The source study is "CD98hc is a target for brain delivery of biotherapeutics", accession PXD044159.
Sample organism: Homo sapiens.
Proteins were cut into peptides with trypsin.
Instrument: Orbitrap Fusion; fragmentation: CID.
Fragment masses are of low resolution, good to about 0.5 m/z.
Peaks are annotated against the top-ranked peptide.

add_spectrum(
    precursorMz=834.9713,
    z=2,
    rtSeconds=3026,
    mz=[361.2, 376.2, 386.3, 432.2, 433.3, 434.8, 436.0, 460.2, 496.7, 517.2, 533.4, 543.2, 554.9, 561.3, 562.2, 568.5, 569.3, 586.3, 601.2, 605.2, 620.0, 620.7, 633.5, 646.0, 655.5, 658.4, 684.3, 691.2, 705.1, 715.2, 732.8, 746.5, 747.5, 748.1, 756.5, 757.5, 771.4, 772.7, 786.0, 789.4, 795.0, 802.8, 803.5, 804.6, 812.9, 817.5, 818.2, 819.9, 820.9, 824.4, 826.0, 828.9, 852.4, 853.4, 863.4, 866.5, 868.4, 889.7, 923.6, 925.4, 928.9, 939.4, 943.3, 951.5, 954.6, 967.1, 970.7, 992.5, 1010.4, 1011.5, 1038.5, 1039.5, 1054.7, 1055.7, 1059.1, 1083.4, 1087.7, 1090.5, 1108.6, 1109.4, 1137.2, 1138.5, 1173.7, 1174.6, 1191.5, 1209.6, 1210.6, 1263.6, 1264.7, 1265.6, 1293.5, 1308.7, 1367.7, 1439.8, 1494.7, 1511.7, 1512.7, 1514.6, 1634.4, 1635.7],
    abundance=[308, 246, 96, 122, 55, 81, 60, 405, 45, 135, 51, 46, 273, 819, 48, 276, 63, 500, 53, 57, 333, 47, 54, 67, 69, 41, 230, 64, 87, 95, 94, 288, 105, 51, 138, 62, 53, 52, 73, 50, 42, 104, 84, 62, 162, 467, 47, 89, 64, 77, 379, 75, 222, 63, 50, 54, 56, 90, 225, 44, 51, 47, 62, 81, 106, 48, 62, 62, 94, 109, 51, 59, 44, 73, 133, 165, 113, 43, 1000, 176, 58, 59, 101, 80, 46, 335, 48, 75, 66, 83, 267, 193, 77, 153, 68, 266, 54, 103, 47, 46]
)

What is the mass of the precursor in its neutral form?
That works out to 1667.928 Da: (m/z − 1.00728) × 2.

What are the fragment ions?
361.2,b1
376.2,y1
432.2,a2
460.2,b2
543.2,b3-H2O
554.9,y8^2
561.3,b3
562.2,b3 iso1
586.3,y3
605.2,y9^2
658.4,b4
715.2,b5
746.5,y4
747.5,y4 iso1
817.5,y5
824.4,a6
826.0,precursor-H2O^2
852.4,b6
853.4,b6 iso1
923.6,b7
954.6,y6
1011.5,y7
1083.4,b8
1090.5,y8-H2O
1108.6,y8
1109.4,y8 iso1
1191.5,y9-H2O
1209.6,y9
1210.6,y9 iso1
1265.6,a10
1293.5,b10
1308.7,y10

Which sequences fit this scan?
[TMT6plex]-MVTPGHAC[Carbamidomethyl]PIK[TMT6plex] 99%

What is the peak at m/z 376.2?
m/z 376.2: y1, the last residue (K), charge 1+.

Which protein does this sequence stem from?
Fructose-bisphosphate aldolase C (ALDOC, P09972), residues 233 to 243.